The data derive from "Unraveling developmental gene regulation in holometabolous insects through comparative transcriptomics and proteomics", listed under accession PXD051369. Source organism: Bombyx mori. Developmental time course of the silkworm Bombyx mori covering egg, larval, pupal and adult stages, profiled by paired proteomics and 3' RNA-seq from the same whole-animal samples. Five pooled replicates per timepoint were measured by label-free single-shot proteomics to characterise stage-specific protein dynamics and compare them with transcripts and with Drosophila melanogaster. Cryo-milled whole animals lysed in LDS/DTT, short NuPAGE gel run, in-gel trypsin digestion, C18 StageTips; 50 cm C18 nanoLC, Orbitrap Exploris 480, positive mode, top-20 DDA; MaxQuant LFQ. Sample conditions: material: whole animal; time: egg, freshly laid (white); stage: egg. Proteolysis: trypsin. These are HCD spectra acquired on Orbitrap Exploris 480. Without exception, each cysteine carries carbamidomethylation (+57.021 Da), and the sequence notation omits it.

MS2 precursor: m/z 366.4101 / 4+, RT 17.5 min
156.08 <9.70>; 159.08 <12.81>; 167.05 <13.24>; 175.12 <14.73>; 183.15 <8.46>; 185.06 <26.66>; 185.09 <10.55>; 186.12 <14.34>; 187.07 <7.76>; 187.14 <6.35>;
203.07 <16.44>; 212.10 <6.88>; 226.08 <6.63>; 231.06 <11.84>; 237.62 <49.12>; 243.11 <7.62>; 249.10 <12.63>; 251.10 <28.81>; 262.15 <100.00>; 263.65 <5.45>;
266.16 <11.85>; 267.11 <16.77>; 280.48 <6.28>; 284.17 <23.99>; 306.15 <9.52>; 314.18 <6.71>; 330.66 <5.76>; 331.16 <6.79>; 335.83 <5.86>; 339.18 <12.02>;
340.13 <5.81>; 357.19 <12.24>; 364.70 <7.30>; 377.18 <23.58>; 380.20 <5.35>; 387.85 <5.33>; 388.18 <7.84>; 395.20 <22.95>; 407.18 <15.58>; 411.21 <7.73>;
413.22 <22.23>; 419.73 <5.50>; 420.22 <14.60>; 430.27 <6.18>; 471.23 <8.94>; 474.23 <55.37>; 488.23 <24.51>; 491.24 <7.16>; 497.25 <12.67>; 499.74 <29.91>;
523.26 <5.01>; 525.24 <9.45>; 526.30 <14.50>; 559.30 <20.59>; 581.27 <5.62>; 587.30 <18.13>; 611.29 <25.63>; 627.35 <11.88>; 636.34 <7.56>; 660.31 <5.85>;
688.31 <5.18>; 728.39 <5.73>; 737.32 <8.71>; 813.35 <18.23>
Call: ADDYGKSDHPDSR - 0.99
Calculated monoisotopic mass: 1461.6120 Da
Precursor mass error: -0.5 ppm
Intensity explained: 51%
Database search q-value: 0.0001
Order taken from the database: A1-D2
Peak assignments:
175.12	y1
262.15	y2
377.18	y3
474.23	y4
237.62	y4++
611.29	y5
306.15	y5++
813.35	y7
407.18	y7++
471.23	y8++
499.74	y9++
581.27	y10++
387.85	y10+++
187.07	b2
737.32	b7
159.08	a2
185.06	SD-H2O internal
186.12	GK internal
203.07	SD internal
231.06	DD internal
331.16	KSD internal
340.13	SDH internal
388.18	GKSD internal
Probable co-eluting peptide: NQQTTIEHK (3+), giving b2 243.11, y2 284.17, y3 413.22, y4 526.30, y5 627.35, y6 728.39